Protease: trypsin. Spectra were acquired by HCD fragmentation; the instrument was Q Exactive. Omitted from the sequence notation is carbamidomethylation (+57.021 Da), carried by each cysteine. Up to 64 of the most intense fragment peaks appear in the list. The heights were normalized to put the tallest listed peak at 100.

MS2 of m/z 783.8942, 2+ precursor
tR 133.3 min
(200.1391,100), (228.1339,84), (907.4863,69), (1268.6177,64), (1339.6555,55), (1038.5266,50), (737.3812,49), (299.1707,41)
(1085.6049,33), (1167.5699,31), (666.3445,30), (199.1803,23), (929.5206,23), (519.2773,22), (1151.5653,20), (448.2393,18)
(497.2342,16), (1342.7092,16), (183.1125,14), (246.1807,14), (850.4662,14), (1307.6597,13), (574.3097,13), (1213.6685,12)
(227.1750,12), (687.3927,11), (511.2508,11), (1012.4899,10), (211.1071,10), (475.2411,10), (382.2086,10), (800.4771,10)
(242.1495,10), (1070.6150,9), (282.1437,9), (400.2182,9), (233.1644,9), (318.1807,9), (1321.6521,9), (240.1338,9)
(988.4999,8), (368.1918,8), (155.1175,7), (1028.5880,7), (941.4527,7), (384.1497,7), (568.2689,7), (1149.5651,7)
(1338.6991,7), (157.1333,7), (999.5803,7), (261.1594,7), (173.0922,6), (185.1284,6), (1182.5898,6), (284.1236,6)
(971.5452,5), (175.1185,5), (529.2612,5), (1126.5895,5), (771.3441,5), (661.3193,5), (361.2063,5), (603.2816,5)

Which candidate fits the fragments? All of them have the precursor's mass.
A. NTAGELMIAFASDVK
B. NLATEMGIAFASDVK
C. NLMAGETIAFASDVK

Result: B, NLATEMGIAFASDVK.

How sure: firm, 99%
Peaks accounted for:
246.1807  y2
361.2063  y3
448.2393  y4
519.2773  y5
666.3445  y6
737.3812  y7
850.4662  y8
907.4863  y9
1038.5266  y10
1167.5699  y11
1268.6177  y12
1339.6555  y13
228.1339  b2
299.1707  b3
400.2182  b4
529.2612  b5
1149.5651  y11-H2O
1321.6521  y13-H2O
661.3193  y13-H2O++
211.1071  b2-NH3
282.1437  b3-NH3
382.2086  b4-H2O
511.2508  b5-H2O
200.1391  a2
157.1333  LA-CO internal
173.0922  AT internal
185.1284  LA internal
242.1495  GIA internal
Probably co-isolated: LFGVYDENTGLALR, 2+, precursor 784.41. Ions: y1 175.1185, b2 261.1594, b3 318.1807, y9 988.4999, y10 1151.5653, y12 1307.6597